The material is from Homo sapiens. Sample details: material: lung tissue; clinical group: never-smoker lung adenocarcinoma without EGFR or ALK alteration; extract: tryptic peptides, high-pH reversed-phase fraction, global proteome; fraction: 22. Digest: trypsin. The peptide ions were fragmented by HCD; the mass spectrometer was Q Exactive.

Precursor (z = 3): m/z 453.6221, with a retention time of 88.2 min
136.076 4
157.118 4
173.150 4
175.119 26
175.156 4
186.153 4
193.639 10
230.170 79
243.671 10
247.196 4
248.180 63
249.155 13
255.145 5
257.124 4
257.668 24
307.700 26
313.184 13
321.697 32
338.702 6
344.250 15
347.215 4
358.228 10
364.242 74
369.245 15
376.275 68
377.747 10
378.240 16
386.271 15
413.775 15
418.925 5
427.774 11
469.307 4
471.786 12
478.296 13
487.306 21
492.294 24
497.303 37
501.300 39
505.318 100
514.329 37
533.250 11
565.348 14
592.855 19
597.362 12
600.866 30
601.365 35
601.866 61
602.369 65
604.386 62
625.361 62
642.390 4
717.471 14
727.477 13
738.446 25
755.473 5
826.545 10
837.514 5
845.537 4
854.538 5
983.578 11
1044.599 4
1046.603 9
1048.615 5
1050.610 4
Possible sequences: {"(tmt)-RQQLVEK(tmt)": "very high, 99%"}
Elemental formula: C54[13C]8H109N15[15N]2O16
Precursor mass error: -0.2 ppm
Backbone bonds with an ion: 6 of 6
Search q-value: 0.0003
Source protein: Pleckstrin homology-like domain family B member 1 (PHLDB1, Q86UU1)
Residues: 1201-1207
Taxon: Homo sapiens
Neutral mass: 1357.844 Da
Marked peaks: 193.639 b1²⁺ | 230.170 intact tag | 249.155 b2-NH3²⁺ | 257.124 internal QQ | 257.668 b2²⁺ | 313.184 b3-NH3²⁺ | 321.697 b3²⁺ | 376.275 y1 | 378.240 b4²⁺ | 386.271 b1 | 427.774 b5²⁺ | 478.296 y6-H2O²⁺ | 487.306 y2-H2O | 492.294 b6²⁺ | 497.303 b2-NH3 | 505.318 y2 | 514.329 b2 | 604.386 y3 | 625.361 b3-NH3 | 642.390 b3 | 717.471 y4 | 727.477 a4 | 738.446 b4-NH3 | 755.473 b4 | 826.545 a5 | 837.514 b5-NH3 | 854.538 b5 | 983.578 b6